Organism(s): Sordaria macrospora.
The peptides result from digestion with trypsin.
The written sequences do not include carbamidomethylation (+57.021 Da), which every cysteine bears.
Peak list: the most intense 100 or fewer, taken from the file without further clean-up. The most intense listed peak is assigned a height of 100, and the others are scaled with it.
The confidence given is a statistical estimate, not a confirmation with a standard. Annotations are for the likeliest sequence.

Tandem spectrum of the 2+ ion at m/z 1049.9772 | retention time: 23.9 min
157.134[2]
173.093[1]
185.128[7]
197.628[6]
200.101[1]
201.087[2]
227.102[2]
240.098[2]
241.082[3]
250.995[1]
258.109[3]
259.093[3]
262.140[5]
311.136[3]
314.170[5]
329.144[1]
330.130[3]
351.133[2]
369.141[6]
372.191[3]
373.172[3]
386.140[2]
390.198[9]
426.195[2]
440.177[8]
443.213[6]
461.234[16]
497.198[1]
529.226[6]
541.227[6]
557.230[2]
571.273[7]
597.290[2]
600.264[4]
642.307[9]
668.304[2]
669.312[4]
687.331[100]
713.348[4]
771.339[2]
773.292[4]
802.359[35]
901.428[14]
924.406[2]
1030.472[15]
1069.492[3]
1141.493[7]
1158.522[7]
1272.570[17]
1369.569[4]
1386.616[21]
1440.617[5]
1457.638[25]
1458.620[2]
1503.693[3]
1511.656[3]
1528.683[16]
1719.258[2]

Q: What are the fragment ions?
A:
687.33 y6+
802.36 y7+
1457.64 y13+
1386.62 y12+
1272.57 y11+
461.23 y4+
1528.68 y14+
1030.47 y9+
901.43 y8+
642.31 b6+
390.20 y3+
1158.52 y10+
1141.49 y10-NH3+
185.13 b2+
571.27 b5+
541.23 internal PEAQD
443.21 b4+
262.14 y2+
314.17 b3+
1440.62 y13-NH3+
1369.57 y12-NH3+
669.31 y6-H2O+
713.35 b7+
373.17 y3-NH3+
330.13 internal AEE
259.09 internal EE
1069.49 b10+
372.19 y3-H2O+
241.08 internal EE-H2O
258.11 internal EQ
1511.66 y14-NH3+
311.14 internal EQA-H2O
426.20 internal PEAQ
201.09 internal AE
240.10 internal EQ-H2O
924.41 b9-NH3+
157.13 a2+
227.10 internal PE
329.14 internal EQA
200.10 internal QA
173.09 internal AE-CO

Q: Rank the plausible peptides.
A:
1) LAEEQAANNQEVDPEAQDK: 99%

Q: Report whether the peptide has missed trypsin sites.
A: There are none.